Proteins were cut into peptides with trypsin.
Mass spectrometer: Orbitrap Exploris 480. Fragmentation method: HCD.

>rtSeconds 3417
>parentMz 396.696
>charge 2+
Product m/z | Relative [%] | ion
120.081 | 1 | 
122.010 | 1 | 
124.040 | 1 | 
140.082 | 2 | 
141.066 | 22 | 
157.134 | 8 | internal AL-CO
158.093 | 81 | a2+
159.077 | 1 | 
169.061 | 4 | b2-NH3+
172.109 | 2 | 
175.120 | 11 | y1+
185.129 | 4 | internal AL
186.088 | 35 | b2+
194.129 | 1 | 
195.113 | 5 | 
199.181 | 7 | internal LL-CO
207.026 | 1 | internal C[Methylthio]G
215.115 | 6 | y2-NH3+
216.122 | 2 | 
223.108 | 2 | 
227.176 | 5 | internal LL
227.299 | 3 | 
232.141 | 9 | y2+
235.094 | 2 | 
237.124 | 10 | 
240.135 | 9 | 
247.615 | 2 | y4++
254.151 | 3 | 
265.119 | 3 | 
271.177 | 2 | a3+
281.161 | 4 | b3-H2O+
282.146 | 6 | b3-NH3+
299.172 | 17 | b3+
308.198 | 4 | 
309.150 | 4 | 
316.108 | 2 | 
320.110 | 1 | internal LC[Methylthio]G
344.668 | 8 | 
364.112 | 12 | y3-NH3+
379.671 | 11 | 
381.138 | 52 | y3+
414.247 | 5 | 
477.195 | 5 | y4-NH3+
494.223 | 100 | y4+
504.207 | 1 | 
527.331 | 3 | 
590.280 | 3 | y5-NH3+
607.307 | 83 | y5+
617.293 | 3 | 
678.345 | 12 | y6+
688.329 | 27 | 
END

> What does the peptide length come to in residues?
It has 7 residues.

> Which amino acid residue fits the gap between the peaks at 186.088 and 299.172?
Gap: 113.084 | Match: leucine or isoleucine (L/I) | Residue mass: 113.084

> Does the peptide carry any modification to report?
Yes, this peptide carries methylthio (MMTS) blocking on C5.

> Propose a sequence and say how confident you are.
NALLC[Methylthio]GR (very strong)

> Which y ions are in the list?
y1, y2, y3, y4, y5 and y6.

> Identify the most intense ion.
m/z 494.223 is due to y4+, that is, the last 4 residues (LCGR), charge 1+.